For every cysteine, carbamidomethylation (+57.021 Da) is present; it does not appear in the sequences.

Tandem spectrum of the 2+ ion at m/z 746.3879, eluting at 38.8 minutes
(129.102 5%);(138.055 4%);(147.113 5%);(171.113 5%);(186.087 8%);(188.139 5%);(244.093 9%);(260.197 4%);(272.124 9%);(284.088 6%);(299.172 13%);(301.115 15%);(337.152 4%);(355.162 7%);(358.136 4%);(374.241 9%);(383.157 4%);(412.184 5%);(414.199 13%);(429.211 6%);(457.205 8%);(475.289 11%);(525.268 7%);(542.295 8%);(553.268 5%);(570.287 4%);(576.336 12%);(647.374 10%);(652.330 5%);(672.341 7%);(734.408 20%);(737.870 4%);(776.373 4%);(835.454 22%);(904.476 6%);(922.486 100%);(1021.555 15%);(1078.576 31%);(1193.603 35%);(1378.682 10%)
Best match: IGQDGVSTSATTNLK (confident)
PTMs: none
Error: +2.4 ppm
Intensity explained: 86%
Neutral mass: 1490.761 Da
Residues whose order the peaks leave open: none
Peak identities: y1 (147.113), y2 (260.197), y3 (374.241), y4 (475.289), y5 (576.336), y6 (647.374), y7 (734.408), y8 (835.454), y9 (922.486), y10 (1021.555), y11 (1078.576), y12 (1193.603), y14 (1378.682), b2 (171.113), b3 (299.172), b4 (414.199), b6 (570.287), y1-H2O (129.102), y9-H2O (904.476), y13-H2O++ (652.330), b6-NH3 (553.268), a6 (542.295), precursor-NH3++ (737.870), GQ internal (186.087), QD internal (244.093), DGV internal (272.124), GQD internal (301.115), GQDG internal (358.136)

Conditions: Source organism: Macaca mulatta. Sample details: material: depleted plasma; health: cortical injury of primary motor cortex; time: 14 days after injury (before second infusion). Protein cleavage by trypsin. The mass spectrometer used was Orbitrap Fusion Lumos, with HCD as the fragmentation method.